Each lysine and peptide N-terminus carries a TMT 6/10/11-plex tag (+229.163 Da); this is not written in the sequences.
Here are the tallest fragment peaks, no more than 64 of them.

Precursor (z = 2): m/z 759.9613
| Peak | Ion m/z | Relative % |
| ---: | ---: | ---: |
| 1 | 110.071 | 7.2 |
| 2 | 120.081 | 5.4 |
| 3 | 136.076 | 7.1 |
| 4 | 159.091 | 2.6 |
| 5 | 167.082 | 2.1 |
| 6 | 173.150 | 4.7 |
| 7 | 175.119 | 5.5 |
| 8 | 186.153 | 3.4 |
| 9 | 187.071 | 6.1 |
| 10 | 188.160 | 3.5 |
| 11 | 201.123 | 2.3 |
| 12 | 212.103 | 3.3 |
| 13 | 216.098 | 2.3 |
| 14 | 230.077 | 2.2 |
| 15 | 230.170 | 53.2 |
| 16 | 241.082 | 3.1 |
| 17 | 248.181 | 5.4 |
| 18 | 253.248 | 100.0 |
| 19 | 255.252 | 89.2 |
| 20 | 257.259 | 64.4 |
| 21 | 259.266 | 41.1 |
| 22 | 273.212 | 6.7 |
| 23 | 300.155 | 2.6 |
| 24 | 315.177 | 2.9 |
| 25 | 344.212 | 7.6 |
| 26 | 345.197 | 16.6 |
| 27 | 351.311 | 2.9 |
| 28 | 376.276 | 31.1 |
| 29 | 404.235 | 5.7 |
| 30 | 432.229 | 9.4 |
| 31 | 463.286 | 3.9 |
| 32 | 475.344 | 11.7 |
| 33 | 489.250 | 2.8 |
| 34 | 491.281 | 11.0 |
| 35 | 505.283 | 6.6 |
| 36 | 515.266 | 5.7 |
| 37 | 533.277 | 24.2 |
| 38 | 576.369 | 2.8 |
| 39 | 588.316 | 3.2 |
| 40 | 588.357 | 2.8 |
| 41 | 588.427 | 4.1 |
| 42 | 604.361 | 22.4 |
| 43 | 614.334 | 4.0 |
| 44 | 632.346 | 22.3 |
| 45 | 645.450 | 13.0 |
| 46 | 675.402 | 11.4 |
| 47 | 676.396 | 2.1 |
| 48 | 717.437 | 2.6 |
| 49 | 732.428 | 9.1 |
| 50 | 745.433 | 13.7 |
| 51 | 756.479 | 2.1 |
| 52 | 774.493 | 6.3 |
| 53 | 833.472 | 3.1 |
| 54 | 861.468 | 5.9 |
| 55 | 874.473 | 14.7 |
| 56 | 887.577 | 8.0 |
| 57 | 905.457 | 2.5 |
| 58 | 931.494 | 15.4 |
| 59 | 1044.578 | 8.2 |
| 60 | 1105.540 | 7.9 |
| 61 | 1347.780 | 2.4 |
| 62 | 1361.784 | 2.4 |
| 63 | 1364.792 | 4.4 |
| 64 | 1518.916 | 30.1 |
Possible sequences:
1. DSTVLEGLVK (confidence 99%)
PTMs: only the fixed ones
Monoisotopic mass: 1517.9071 Da
Mass error: +0.7 ppm
Share of listed intensity explained: 39%
Bond coverage: 9 of 9
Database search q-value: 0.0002
Protein's organism: Pisum sativum
Observed mass: 1517.908 Da
Stretches of unproven order: none
Annotation:
whole tag	230.170
y1	376.276
precursor	1518.916
b3	533.277
b4	632.346
b1	345.197
b7	931.494
b6	874.473
b5	745.433
y4	645.450
y2	475.344
b2	432.229
b8	1044.578
y6	887.577
a3	505.283
y5	774.493
a2	404.235
b3-H2O	515.266
y3	588.427
b4-H2O	614.334
internal LEG	300.155
a5	717.437
y5-H2O	756.479

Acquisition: This sample is of Lathyrus oleraceus subsp. oleraceus origin. Experimental condition: material: seed protein isolate. Digestion enzyme: trypsin. The spectra were recorded on Q Exactive.